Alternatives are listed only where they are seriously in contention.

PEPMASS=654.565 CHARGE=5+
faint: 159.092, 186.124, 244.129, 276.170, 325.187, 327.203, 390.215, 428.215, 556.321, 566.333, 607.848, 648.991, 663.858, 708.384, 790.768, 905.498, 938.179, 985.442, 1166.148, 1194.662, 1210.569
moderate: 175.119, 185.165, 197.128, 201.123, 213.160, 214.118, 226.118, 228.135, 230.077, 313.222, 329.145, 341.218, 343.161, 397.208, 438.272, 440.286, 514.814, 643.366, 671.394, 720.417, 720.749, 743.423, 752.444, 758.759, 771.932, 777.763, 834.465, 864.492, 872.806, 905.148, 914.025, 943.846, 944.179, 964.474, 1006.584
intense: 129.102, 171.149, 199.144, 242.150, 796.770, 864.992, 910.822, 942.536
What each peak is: y(1) +R = 175.119, y(8)^2 = 514.814, y(10)^2 +AD = 607.848, y(11)^2 +A = 643.366, y(13)^2 +SL = 743.423, y(14)^2 +G = 771.932, y(16)^2 +GK = 864.492, y(17)^2 +V = 914.025, y(18)^2 +G = 942.536, y(19)^2 +K = 1006.584, y(19)^3 = 671.394, y(20)^3 +F = 720.417, y(21)^3 +D = 758.759, y(22)^2 +G = 1166.148, y(22)^3 = 777.763, y(23)^2 +G = 1194.662, y(23)^3 = 796.770, y(24)^3 +L = 834.465, y(25)^3 +D = 872.806, y(26)^3 +N = 910.822, y(27)^3 +V = 943.846, b(3) +GAL = 242.150, b(4) +V = 341.218, b(5) +V = 440.286, y(4)-17 = 556.321, a(4) = 313.222, internal VV-28 = 171.149, internal LV-28 = 185.165, internal KG = 186.124, internal VV = 199.144, internal SL = 201.123, internal LV = 213.160, internal VN = 214.118, internal LGG = 228.135, internal ND = 230.077, internal DK = 244.129, internal FK = 276.170, internal VND = 329.145, internal NDL = 343.161, internal VVND = 428.215, y(20)^3 isotope = 720.749, y(16)^2 isotope = 864.992, y(27)^3 isotope = 944.179
Assignment: GALVVVNDLGGDFKGVGKGSLAADKVVEEIRR, very strong
Formula: C143H242N42O45 | Theoretical neutral mass: 3267.7939 Da | Protein match: Peroxisomal multifunctional enzyme type 2 (HSD17B4, P51659) | Position in protein: 33-64 | Protein's organism: Homo sapiens

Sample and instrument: Species: Homo sapiens. Experimental condition: clinical group: histologically normal; time: fetal; material: ovary; extract: basic reversed-phase peptide fractionation; method: basic reversed-phase fractionation, LTQ Orbitrap Elite; fraction: 18. Digestion was done with trypsin. Which fragmentation method? HCD.